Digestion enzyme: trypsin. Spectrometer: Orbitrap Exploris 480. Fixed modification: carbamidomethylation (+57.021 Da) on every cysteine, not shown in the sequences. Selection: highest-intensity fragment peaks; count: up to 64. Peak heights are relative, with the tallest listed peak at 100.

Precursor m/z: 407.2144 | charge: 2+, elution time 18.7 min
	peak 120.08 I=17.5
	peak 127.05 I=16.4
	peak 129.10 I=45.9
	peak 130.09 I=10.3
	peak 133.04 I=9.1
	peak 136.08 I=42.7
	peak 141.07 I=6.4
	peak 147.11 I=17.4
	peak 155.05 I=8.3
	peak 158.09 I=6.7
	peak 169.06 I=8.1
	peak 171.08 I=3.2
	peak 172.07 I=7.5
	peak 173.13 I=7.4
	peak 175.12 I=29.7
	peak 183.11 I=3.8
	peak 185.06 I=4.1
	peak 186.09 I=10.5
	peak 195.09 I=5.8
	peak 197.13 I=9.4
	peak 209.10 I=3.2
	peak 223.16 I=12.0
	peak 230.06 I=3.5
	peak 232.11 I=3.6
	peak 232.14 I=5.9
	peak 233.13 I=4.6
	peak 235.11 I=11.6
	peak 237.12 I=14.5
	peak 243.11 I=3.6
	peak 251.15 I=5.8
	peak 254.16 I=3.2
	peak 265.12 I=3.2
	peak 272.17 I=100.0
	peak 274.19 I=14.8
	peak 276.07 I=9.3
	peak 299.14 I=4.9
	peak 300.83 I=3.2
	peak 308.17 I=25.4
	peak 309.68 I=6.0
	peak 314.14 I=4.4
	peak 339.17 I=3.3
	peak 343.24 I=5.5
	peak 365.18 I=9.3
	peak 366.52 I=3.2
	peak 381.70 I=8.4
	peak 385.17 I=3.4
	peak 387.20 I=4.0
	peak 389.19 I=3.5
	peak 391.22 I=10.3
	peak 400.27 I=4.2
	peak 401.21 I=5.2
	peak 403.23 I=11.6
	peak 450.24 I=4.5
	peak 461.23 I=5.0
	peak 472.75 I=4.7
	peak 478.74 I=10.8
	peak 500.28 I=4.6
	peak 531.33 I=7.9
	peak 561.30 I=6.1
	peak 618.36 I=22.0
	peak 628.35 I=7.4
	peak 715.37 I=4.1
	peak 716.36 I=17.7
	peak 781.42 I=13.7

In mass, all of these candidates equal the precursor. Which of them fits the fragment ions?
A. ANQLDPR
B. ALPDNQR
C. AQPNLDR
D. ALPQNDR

Choice A, ANQLDPR. How many b and y ions does each candidate match? 7 for A, 1 for B, 2 for C and 1 for D.

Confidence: 95%
Labelled peaks: y2 at 272.17, y1 at 175.12, b2 at 186.09, b2-NH3 at 169.06, y5 at 628.35, a2 at 158.09, y4 at 500.28, b3 at 314.14, y3 at 387.20, y2-H2O at 254.16
Likely interfering peptide: GNTYYSKEVR (3+), giving b2 at 172.07, y2 at 274.19, y3 at 403.23, y4 at 531.33, y5 at 618.36, y6 at 781.42